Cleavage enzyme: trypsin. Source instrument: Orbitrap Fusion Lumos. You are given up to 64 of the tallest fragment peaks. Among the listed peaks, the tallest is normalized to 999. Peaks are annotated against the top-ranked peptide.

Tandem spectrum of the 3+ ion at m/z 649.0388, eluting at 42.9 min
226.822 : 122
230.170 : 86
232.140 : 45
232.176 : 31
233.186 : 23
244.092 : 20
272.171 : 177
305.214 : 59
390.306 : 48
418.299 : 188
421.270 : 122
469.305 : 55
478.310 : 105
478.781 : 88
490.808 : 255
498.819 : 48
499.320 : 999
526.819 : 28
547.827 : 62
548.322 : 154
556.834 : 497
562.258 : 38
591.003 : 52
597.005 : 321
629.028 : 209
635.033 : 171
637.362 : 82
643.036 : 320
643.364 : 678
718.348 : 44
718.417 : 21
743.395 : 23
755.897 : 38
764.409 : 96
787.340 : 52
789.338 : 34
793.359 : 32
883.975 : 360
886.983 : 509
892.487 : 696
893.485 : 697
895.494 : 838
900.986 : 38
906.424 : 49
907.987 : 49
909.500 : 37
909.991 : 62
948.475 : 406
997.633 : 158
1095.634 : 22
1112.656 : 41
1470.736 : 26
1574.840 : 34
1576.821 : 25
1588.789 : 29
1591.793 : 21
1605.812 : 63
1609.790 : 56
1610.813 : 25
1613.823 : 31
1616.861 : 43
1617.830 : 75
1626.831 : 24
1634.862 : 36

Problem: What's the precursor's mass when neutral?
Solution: Subtract 1.00728 from the m/z and multiply the result by 3: 1944.095 Da.

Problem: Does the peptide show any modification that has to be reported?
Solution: Yes: a TMTpro tag on the N-terminus and a TMTpro tag on K7.

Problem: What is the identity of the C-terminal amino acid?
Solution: Arginine, symbol R.

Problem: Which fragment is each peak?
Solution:
499.320 → y5++
643.364 → precursor-NH3+++
556.834 → y6++
948.475 → b5+
643.036 → precursor-H2O+++
490.808 → y5-NH3++
418.299 → b1+
272.171 → y2+
997.633 → y5+
548.322 → y6-NH3++
764.409 → y9++
547.827 → y6-H2O++
305.214 → tag ion
390.306 → a1+
1112.656 → y6+
755.897 → y9-NH3++
1095.634 → y6-NH3+
718.417 → b3+

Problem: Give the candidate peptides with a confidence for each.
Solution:
1) (+304.21)-LWNDDHK(+304.21)RPR | 95%

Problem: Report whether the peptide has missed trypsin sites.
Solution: 1, after K7.

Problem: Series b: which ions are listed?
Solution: b1, b3 and b5.